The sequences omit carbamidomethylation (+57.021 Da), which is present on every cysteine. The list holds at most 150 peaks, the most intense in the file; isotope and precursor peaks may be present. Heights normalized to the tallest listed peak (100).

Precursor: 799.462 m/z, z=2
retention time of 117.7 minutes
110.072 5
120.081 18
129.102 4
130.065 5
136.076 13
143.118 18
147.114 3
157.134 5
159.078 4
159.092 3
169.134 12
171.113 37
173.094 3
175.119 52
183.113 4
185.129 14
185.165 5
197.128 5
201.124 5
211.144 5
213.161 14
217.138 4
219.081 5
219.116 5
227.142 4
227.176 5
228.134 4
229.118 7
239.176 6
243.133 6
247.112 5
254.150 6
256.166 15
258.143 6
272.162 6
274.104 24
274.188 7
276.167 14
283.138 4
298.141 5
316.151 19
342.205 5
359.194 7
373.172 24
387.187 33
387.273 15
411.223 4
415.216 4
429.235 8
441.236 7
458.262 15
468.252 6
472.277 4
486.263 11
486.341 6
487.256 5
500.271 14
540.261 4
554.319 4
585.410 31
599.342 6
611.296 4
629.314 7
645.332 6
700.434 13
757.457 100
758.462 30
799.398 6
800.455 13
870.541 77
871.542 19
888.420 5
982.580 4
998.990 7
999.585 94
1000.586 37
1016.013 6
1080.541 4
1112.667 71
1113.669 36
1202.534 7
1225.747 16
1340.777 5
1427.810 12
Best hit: VASDLLELGDVVLVR
Confidence in the match: 0.99
Mods: none; Calculated monoisotopic mass: 1596.9087 Da; Explained intensity: 72%; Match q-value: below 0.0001; Protein: Penicillin-binding protein 1A (Pden_1816, A1B319); Position in protein: 412-426; Protein's organism: Paracoccus denitrificans; Precursor neutral mass: 1596.909 Da; Order taken from the database: V1-A2
Interpreted peaks: {"175.119": "y1", "274.188": "y2", "387.273": "y3", "486.341": "y4", "585.410": "y5", "700.434": "y6", "757.457": "y7", "870.541": "y8", "999.585": "y9", "1112.667": "y10", "1225.747": "y11", "1340.777": "y12", "1427.810": "y13", "171.113": "b2", "258.143": "b3", "373.172": "b4", "599.342": "b6", "143.118": "a2", "159.078": "int(AS)", "185.165": "int(VL-CO)", "201.124": "int(DL-CO)", "213.161": "int(VL)", "227.176": "int(LL)", "229.118": "int(DL)", "243.133": "int(LE)", "274.104": "int(ASD)", "298.141": "int(SDL-H2O)", "316.151": "int(SDL)", "342.205": "int(DLL)", "387.187": "int(ASDL)", "429.235": "int(SDLL)", "758.462": "y7 13C", "871.542": "y8 13C", "1000.586": "y9 13C", "1113.669": "y10 13C"}

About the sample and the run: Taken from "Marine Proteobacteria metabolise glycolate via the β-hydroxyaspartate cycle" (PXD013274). Origin (species): Paracoccus denitrificans PD1222. Sample conditions: strain: PD1222; material: cells; time: mid-exponential phase; extract: SDS lysate, tryptic peptides (SP3). Proteins were digested with trypsin. Data acquired on Q Exactive.